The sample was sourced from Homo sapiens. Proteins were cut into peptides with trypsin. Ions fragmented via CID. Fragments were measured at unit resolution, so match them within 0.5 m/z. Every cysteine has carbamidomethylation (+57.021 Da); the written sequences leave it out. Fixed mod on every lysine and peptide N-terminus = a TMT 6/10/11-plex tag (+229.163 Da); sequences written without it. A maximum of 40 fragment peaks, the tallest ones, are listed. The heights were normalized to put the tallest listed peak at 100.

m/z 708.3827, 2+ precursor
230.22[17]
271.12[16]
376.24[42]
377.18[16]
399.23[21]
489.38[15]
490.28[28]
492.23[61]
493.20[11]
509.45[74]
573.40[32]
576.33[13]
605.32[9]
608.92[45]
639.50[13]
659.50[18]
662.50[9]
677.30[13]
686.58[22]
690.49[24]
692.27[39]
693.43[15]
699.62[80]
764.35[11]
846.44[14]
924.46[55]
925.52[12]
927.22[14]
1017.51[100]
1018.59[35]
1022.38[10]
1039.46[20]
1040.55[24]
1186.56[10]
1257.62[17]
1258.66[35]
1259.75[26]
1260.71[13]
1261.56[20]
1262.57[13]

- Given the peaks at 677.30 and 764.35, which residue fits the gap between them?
  The two peaks differ by 87.05; this matches serine (S), residue mass 87.03.

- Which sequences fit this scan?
  FDCSTSIK [99%]

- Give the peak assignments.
  prec-H2O++ = 699.62, b2 = 492.23, y6 = 924.46, y1 = 376.24, b7 = 1040.55, y7 = 1039.46, b1 = 377.18, y2 = 489.38, y3 = 576.33, y4 = 677.30, y6 iso1 = 925.52, y5 = 764.35, b2 iso1 = 493.20, b7-H2O or y7-NH3 = 1022.38

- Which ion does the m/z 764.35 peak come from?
  You are looking at y5 at m/z 764.35, which corresponds to the last 5 residues (STSIK), charge 1+.

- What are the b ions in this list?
  b1, b2 and b7.

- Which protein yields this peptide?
  FERM and PDZ domain-containing protein 4 (FRMPD4, Q14CM0), residues 220 to 227.